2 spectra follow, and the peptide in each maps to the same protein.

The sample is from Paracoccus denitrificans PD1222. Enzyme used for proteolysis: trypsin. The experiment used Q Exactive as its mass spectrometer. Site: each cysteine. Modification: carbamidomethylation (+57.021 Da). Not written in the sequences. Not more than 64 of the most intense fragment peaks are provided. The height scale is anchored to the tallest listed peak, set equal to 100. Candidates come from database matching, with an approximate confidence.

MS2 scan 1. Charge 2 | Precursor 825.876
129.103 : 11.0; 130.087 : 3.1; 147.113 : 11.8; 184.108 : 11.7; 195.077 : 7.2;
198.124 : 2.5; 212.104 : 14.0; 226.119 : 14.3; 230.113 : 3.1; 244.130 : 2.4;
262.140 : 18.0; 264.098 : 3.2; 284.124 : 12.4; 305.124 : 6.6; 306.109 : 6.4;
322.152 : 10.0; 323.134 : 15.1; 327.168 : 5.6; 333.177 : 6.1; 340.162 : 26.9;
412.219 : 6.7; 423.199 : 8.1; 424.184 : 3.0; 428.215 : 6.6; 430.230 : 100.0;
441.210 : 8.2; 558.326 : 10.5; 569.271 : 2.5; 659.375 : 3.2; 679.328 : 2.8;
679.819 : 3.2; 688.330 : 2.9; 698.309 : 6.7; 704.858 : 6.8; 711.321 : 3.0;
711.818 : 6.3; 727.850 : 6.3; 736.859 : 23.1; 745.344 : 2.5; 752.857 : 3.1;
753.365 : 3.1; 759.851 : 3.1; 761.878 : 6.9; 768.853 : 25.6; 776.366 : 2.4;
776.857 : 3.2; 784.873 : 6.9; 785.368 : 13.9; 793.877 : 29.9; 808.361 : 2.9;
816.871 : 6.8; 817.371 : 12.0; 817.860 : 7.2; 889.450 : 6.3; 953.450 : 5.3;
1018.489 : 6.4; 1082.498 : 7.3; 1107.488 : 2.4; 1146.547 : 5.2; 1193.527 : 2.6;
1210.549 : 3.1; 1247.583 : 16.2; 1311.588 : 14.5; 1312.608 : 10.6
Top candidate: NPQTQEM[Oxidation]M[Oxidation]TKPADK
Confidence: 99%
Could also be: n/a
Assignments:
129.103 → y1-H2O+
130.087 → y1-NH3+
147.113 → y1+
184.108 → a2+
195.077 → b2-NH3+
198.124 → internal PQ-CO
212.104 → b2+
226.119 → internal PQ
230.113 → internal QT
244.130 → y2-H2O+
262.140 → y2+
284.124 → internal PAD
322.152 → b3-H2O+
323.134 → b3-NH3+
327.168 → internal PQT
333.177 → y3+
340.162 → b3+
412.219 → y4-H2O+
423.199 → b4-H2O+
424.184 → b4-NH3+
430.230 → y4+
441.210 → b4+
558.326 → y5+
569.271 → b5+
659.375 → y6+
698.309 → b6+
711.321 → y12-H2O++
711.818 → y12-NH3++
736.859 → y13-CH4SO++
759.851 → y13-H2O++
768.853 → y13++
793.877 → precursor-CH4SO++
816.871 → precursor-H2O++
817.371 → precursor-NH3++
889.450 → y8-CH4SO+
953.450 → y8+
1018.489 → y9-CH4SO+
1082.498 → y9+
1146.547 → y10-CH4SO+
1193.527 → y10-NH3+
1210.549 → y10+
1311.588 → y11+

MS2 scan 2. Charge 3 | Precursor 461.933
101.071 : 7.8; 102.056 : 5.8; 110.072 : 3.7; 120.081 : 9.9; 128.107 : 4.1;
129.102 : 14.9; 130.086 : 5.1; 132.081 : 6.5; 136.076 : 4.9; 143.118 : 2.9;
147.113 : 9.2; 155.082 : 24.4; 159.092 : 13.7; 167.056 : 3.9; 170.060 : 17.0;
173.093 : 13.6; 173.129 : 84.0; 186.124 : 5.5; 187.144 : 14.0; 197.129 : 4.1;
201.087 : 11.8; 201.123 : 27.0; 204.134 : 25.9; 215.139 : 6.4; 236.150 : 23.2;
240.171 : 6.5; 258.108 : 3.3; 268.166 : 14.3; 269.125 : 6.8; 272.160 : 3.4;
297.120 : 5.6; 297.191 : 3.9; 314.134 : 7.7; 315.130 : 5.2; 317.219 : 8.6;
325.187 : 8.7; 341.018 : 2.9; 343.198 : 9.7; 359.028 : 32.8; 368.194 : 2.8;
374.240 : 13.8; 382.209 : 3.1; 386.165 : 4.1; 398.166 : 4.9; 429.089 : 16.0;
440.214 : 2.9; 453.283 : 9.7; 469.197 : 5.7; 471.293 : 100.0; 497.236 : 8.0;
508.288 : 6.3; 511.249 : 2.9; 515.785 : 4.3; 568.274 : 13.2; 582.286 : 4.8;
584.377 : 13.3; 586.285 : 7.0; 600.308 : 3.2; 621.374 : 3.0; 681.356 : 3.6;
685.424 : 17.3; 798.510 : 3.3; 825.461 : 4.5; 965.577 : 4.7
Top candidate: TVAEGGALTLPGIGK
Confidence: 99%
Could also be: n/a
Assignments:
102.056 → immonium E
129.102 → y1-H2O+
130.086 → y1-NH3+
147.113 → y1+
155.082 → internal PG
173.093 → internal AE-CO
173.129 → a2+
186.124 → y2-H2O+
187.144 → internal LT-CO
197.129 → internal LT-H2O
201.087 → internal AE
201.123 → b2+
204.134 → y2+
215.139 → internal LT
236.150 → y5++
258.108 → internal AEG
268.166 → internal LPG
272.160 → b3+
315.130 → internal AEGG
317.219 → y3+
325.187 → internal PGIG
343.198 → internal GALT
374.240 → y4+
440.214 → b5-H2O+
471.293 → y5+
497.236 → b6-H2O+
568.274 → b7-H2O+
584.377 → y6+
586.285 → b7+
681.356 → b8-H2O+
685.424 → y7+
798.510 → y8+
965.577 → y11-H2O+

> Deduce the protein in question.
Histone family protein DNA-binding protein (Pden_0405, A1AZ25).

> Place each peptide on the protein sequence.
TVAEGGALTLPGIGK (43-57), NPQTQEMMTKPADK (70-83).

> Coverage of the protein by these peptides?
29 of its 99 residues (29%).